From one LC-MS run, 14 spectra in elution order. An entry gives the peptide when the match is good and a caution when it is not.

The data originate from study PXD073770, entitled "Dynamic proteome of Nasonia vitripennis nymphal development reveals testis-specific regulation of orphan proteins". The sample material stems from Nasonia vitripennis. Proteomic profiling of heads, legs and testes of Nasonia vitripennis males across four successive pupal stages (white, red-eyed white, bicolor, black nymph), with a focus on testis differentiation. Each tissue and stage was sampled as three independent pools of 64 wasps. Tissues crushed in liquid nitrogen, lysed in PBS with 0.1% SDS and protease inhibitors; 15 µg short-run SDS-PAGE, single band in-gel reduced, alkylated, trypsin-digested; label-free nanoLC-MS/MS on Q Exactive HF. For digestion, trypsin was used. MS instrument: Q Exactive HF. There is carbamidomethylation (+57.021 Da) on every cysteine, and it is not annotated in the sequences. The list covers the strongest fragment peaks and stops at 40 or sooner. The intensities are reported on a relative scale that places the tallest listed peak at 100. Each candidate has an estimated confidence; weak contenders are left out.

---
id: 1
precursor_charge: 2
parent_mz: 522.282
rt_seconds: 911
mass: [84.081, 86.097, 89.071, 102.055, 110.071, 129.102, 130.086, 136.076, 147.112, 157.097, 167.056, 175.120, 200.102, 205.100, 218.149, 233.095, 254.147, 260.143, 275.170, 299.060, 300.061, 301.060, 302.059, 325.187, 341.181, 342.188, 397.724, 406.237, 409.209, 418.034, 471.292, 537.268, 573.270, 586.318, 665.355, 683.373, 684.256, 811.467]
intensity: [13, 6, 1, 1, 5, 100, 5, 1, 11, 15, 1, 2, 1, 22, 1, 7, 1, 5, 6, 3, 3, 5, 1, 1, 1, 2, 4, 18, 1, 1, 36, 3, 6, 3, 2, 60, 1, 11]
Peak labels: {"Imm-K-NH3": 84.081, "y1-H2O": 129.102, "y1-NH3": 130.086, "y1": 147.112, "int(VG)": 157.097, "a2": 205.100, "y2": 218.149, "b2": 233.095, "int(PVG)": 254.147, "int(MK)": 260.143, "y3": 275.170, "int(PVGA)": 325.187, "int(KPD)": 341.181, "y7++": 342.188, "y8-NH3++": 397.724, "y8++": 406.237, "int(PDPV)": 409.209, "y5": 471.292, "int(PDPVGA)": 537.268, "b5": 573.270, "y6": 586.318, "y7-H2O": 665.355, "y7": 683.373, "y8": 811.467}
Top hit: TMKPDPVGAK
Probability: 99%
Alternative assignments: -
Observed mass: 1042.549 Da

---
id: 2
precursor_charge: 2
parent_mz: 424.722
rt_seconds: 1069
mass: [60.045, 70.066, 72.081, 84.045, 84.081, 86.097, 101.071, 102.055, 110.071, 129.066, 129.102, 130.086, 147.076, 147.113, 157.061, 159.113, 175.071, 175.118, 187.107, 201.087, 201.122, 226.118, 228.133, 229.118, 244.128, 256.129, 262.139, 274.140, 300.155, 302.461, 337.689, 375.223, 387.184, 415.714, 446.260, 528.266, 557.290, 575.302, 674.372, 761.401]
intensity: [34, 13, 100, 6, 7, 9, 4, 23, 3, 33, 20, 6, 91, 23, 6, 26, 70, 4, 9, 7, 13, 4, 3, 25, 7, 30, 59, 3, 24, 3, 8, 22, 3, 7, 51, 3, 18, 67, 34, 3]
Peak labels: {"a1": 60.045, "Imm-V": 72.081, "Imm-E-H2O": 84.045, "Imm-K-NH3": 84.081, "Imm-L/I": 86.097, "Imm-E": 102.055, "y1-H2O": 129.102, "y1-NH3": 130.086, "a2": 147.076, "y1": 147.113, "b2-H2O": 157.061, "int(SV-CO)": 159.113, "b2": 175.071, "int(SV)": 187.107, "int(EA)": 201.087, "int(VE-CO)": 201.122, "int(VE)": 229.118, "y2-H2O": 244.128, "b3-H2O": 256.129, "y2": 262.139, "b3": 274.140, "int(VEA)": 300.155, "y6++": 337.689, "y3": 375.223, "int(SVEA)": 387.184, "prec-H2O++": 415.714, "y4": 446.260, "y5-H2O": 557.290, "y5": 575.302, "y6": 674.372, "y7": 761.401}
Top hit: SSVEAIDK
Probability: 99%
Alternative assignments: -
Observed mass: 847.429 Da

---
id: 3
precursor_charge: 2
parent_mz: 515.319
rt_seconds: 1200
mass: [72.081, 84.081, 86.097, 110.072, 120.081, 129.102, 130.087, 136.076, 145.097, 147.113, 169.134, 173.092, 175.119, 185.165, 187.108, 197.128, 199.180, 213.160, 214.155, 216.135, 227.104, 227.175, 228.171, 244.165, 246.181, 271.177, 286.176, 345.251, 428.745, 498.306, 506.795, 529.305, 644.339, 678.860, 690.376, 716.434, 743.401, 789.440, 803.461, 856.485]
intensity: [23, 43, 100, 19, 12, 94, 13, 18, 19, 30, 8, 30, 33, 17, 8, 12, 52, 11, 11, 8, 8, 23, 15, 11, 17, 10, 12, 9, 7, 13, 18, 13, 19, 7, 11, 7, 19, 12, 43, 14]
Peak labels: {"Imm-K-NH3": 84.081, "Imm-L/I": 86.097, "y1-H2O": 129.102, "y1-NH3": 130.087, "y1": 147.113, "a2": 199.180, "b2": 227.175, "y2": 244.165, "y7": 716.434, "y8": 803.461}
Top hit: ILSSGISKPK
Probability: 50%
Alternative assignments: ILGSGISGVVK (prob. 40%)
Observed mass: 1028.623 Da
Probable co-eluting peptide: TALVDERPK (2+), giving b2 173.092, b3 286.176, y4 529.305, y5 644.339, y6 743.401, y7 856.485

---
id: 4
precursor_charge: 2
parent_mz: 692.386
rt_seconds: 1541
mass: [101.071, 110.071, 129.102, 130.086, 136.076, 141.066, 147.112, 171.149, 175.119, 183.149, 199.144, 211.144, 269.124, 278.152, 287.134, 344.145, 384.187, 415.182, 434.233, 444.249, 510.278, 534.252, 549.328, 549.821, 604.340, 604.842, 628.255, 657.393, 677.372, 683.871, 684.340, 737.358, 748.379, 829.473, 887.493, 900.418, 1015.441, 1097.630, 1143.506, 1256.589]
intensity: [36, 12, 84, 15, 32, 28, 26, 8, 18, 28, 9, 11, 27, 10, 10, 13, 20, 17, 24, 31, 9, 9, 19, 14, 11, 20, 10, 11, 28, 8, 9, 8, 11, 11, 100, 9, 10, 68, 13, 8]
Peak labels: {"Imm-Q": 101.071, "b2-H2O": 141.066, "y1": 175.119, "int(PI-CO)": 183.149, "int(PI)": 211.144, "b3-H2O": 269.124, "b3": 287.134, "b4": 384.187, "y4": 434.233, "y8++": 444.249, "y11-H2O++": 604.340, "prec-NH3++": 683.871, "y8": 887.493, "y10": 1097.630}
Top hit: GTQPIPLKDGTTR
Probability: 90%
Alternative assignments: -
Observed mass: 1382.757 Da
Probable co-eluting peptide: KLQDYYNANGAK (2+), giving y1 147.112, y7 737.358, y8 900.418, y9 1015.441, y10 1143.506, y11 1256.589

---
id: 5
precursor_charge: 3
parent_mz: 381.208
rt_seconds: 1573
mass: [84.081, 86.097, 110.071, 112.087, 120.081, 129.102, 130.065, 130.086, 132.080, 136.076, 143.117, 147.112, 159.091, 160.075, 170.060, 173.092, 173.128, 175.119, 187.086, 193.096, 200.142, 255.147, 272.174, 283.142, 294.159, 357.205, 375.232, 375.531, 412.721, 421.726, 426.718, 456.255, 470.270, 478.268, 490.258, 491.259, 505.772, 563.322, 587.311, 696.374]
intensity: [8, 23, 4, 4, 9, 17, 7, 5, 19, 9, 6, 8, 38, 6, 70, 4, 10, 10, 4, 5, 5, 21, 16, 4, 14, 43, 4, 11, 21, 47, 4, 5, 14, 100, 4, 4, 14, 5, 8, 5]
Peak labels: {"Imm-L/I": 86.097, "Imm-R-NH3": 112.087, "Imm-W": 159.091, "y1": 175.119, "y2-NH3": 255.147, "y2": 272.174, "y6++": 357.205, "prec-NH3+++": 375.531, "y7-H2O++": 412.721, "y7++": 421.726, "b7-H2O++": 426.718, "y4": 470.270, "y8++": 478.268, "y6-NH3": 696.374}
Top hit: WLESRPTPR
Probability: 99%
Alternative assignments: -
Observed mass: 1140.602 Da

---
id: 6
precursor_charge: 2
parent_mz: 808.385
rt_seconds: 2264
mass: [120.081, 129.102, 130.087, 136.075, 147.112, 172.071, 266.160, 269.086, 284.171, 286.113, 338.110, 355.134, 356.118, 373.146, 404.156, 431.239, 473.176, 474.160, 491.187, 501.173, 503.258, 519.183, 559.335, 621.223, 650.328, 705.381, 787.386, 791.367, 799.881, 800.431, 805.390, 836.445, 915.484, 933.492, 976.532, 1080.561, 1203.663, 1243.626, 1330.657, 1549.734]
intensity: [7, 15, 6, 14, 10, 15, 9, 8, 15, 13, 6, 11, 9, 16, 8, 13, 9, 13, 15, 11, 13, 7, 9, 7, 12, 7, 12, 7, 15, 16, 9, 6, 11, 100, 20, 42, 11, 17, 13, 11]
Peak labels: {"Imm-F": 120.081, "y1-H2O": 129.102, "y1-NH3": 130.087, "Imm-Y": 136.075, "y1": 147.112, "b2": 172.071, "y2-H2O": 266.160, "b3-NH3": 269.086, "y2": 284.171, "b3": 286.113, "b4-H2O": 355.134, "b4-NH3": 356.118, "b4": 373.146, "y3": 431.239, "int(PNYK)": 503.258, "b5-NH3": 519.183, "y4": 559.335, "int(PNYKF)": 650.328, "int(PNYKFH)": 787.386, "y6": 836.445, "y7": 933.492, "y8": 1080.561, "y9": 1243.626, "y10": 1330.657}
Top hit: NGNSYFPNYKFHK
Probability: 99%
Alternative assignments: -
Observed mass: 1614.755 Da

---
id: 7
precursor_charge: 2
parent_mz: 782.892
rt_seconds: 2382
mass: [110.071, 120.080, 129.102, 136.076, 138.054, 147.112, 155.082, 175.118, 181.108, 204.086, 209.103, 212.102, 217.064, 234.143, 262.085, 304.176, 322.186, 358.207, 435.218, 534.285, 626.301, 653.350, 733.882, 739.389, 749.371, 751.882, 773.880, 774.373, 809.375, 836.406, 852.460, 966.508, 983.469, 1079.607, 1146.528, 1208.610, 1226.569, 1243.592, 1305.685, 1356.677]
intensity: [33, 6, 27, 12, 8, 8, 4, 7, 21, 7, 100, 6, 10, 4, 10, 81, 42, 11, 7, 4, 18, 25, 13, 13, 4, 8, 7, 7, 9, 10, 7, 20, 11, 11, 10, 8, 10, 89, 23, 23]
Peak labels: {"Imm-H": 110.071, "Imm-F": 120.080, "y1-H2O": 129.102, "Imm-Y": 136.076, "y1": 147.112, "a2": 181.108, "b2": 209.103, "y2": 234.143, "b3-H2O": 304.176, "b3": 322.186, "y4": 435.218, "y5": 534.285, "y7": 749.371, "prec-H2O++": 773.880, "prec-NH3++": 774.373, "y8": 836.406, "y9": 983.469, "y10": 1146.528, "y11-NH3": 1226.569, "y11": 1243.592, "y12": 1356.677}
Top hit: HALPYFSSQVNSSK
Probability: 99%
Alternative assignments: -
Observed mass: 1563.769 Da
Probable co-eluting peptide: M(+15.99)NPEINIIAHENR (2+), giving y1 175.118, b2 262.085, y5 626.301, y7 852.460, y8 966.508, y11 1305.685

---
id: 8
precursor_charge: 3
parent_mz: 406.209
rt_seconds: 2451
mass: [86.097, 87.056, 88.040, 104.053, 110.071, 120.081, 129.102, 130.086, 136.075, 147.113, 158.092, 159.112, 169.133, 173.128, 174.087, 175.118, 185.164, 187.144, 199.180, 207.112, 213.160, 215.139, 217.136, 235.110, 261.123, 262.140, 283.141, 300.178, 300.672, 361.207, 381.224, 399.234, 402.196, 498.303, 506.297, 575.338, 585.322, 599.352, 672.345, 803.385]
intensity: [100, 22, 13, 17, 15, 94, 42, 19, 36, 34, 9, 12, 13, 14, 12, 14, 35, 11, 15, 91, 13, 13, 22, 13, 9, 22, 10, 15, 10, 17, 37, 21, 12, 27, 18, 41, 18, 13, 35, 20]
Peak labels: {"Imm-L/I": 86.097, "a1": 87.056, "Imm-M": 104.053, "Imm-H": 110.071, "Imm-F": 120.081, "y1-H2O": 129.102, "y1-NH3": 130.086, "y1": 147.113, "a2": 174.087, "int(VI-CO)": 185.164, "int(VI)": 213.160, "b3-H2O": 283.141, "y3": 381.224, "y7++": 402.196, "y6": 672.345, "y7": 803.385}
Top hit: NSVIMSGFPHK
Probability: 99%
Alternative assignments: -
Observed mass: 1215.605 Da

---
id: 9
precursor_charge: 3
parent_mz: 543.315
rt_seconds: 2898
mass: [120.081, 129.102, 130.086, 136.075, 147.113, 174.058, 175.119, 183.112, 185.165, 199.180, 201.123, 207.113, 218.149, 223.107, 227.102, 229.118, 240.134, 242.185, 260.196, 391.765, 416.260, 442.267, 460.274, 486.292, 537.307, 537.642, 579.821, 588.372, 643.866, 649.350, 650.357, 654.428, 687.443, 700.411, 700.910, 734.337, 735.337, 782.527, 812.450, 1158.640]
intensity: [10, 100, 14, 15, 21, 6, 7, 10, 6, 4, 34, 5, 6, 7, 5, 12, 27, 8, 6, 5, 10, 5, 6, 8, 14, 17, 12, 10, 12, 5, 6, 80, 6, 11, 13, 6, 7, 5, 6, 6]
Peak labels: {"y1-H2O": 129.102, "y1-NH3": 130.086, "y1": 147.113, "a2": 201.123, "y2": 218.149, "b2": 229.118, "y4-H2O": 442.267, "y4": 460.274, "prec-H2O+++": 537.307, "prec-NH3+++": 537.642, "y10++": 579.821, "y5": 588.372, "y11++": 643.866, "b11++": 649.350, "y6": 687.443, "y12++": 700.411, "y12++ iso1": 700.910, "y10": 1158.640}
Top hit: EVLKLDDQVKELAK
Probability: 99%
Alternative assignments: -
Observed mass: 1626.923 Da

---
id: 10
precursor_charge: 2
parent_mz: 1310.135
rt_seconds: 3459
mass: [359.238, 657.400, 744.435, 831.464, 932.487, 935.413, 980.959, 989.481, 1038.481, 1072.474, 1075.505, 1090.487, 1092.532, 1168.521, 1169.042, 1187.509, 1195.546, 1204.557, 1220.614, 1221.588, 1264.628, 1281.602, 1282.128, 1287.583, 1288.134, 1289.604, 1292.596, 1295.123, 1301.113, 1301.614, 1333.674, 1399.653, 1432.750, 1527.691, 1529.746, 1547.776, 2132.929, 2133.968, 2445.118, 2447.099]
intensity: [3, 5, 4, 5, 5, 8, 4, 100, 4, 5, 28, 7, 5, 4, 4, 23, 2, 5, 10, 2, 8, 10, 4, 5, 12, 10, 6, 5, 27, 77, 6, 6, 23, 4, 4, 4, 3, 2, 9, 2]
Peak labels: {"y3": 359.238, "y6": 657.400, "y7": 744.435, "y8": 831.464, "y17-NH3++": 980.959, "y17++": 989.481, "y18-NH3++": 1038.481, "b10": 1072.474, "y19++": 1075.505, "y10": 1092.532, "y21++": 1168.521, "b11": 1187.509, "y22-NH3++": 1195.546, "y11": 1220.614, "prec-H2O++": 1301.113, "prec-NH3++": 1301.614, "y12": 1333.674, "b13": 1399.653, "y13": 1432.750, "b14": 1527.691, "y14-H2O": 1529.746, "y14": 1547.776, "b20": 2132.929, "b23": 2445.118}
Top hit: LVAGEGDNCRDVIQCTSSGLQAIR
Probability: 99%
Alternative assignments: -
Observed mass: 2618.255 Da

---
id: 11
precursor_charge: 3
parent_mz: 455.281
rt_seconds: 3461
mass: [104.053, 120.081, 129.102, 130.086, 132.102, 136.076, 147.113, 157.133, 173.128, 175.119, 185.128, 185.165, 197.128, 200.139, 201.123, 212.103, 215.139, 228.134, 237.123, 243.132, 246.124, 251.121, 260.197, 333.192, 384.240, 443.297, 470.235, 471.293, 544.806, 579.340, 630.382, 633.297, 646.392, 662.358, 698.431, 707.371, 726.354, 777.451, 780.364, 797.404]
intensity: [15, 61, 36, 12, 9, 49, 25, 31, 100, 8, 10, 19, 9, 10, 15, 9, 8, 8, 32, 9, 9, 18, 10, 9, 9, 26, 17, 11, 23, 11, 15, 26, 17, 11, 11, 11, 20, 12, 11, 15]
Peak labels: {"y1-H2O": 129.102, "y1-NH3": 130.086, "y1": 147.113, "y7++": 384.240, "y4": 443.297, "b5-H2O": 579.340}
Top hit: QLLELPNIPAKK
Probability: 90%
Alternative assignments: -
Observed mass: 1362.821 Da

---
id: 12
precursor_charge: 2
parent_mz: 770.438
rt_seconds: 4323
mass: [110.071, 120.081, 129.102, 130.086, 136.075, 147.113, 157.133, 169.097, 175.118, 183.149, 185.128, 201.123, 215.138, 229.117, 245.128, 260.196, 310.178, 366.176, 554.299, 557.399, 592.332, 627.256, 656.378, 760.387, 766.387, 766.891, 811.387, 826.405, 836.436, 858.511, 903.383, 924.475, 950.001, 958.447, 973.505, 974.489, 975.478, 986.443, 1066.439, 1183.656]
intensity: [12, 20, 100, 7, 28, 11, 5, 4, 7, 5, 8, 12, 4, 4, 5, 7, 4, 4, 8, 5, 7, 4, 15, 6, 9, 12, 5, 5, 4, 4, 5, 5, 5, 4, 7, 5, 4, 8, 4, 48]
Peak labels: {"y1-H2O": 129.102, "y1-NH3": 130.086, "y1": 147.113, "a2": 201.123, "b2": 229.117, "y2": 260.196, "y5": 557.399, "y11++": 592.332, "int(PLDEGD)": 627.256, "y12++": 656.378, "y11": 1183.656}
Top hit: DIKPLDEGDIALLK
Probability: 90%
Alternative assignments: -
Observed mass: 1538.861 Da

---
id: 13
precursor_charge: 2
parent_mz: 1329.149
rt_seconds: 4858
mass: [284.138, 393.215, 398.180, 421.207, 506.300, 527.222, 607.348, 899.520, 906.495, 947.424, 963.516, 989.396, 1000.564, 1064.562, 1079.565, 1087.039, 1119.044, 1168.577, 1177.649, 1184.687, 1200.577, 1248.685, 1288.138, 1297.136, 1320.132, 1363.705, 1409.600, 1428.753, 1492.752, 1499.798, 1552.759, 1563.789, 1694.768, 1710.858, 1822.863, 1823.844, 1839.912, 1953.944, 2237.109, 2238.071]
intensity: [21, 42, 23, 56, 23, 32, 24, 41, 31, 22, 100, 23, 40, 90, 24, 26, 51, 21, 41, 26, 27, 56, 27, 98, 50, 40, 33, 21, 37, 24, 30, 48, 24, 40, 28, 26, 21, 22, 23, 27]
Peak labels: {"int(PW)": 284.138, "y3": 393.215, "int(PWN)": 398.180, "b3": 421.207, "y4": 506.300, "int(PWNE)": 527.222, "y5": 607.348, "y9-CH4SO": 899.520, "y8": 906.495, "b7": 947.424, "y9": 963.516, "y10-CH4SO": 1000.564, "y10": 1064.562, "y20-CH4SO++": 1087.039, "y20++": 1119.044, "y21-CH4SO++": 1168.577, "y11": 1177.649, "y12-CH4SO": 1184.687, "y21++": 1200.577, "y12": 1248.685, "prec-CH4SO++": 1297.136, "prec-H2O++": 1320.132, "y13": 1363.705, "b11": 1409.600, "y14-CH4SO": 1428.753, "y14": 1492.752, "y15-CH4SO": 1499.798, "y15": 1563.789, "b14": 1694.768, "y16": 1710.858, "y17-NH3": 1822.863, "y17": 1839.912, "y18": 1953.944}
Top hit: EKYPWNEFAEDALTGPTTTLM(+15.99)VK
Probability: 99%
Alternative assignments: -
Observed mass: 2656.283 Da

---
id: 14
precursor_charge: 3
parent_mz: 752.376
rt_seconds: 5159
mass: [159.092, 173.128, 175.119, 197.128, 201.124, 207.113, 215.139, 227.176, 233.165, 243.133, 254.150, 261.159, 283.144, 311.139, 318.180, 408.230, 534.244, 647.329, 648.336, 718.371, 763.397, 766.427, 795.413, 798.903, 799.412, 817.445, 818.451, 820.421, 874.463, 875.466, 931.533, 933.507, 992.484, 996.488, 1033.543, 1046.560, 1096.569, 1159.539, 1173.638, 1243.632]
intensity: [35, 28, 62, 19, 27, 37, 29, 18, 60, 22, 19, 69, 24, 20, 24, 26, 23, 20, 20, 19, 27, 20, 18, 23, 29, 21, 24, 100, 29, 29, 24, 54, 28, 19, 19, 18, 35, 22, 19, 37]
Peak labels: {"b3-H2O": 254.150, "y5": 648.336, "y6": 795.413, "y16++": 992.484, "y8": 996.488, "b10": 1096.569, "y9": 1159.539}
Top hit: ASIELNFHALYSNFLDCLK
Probability: 90%
Alternative assignments: -
Observed mass: 2254.106 Da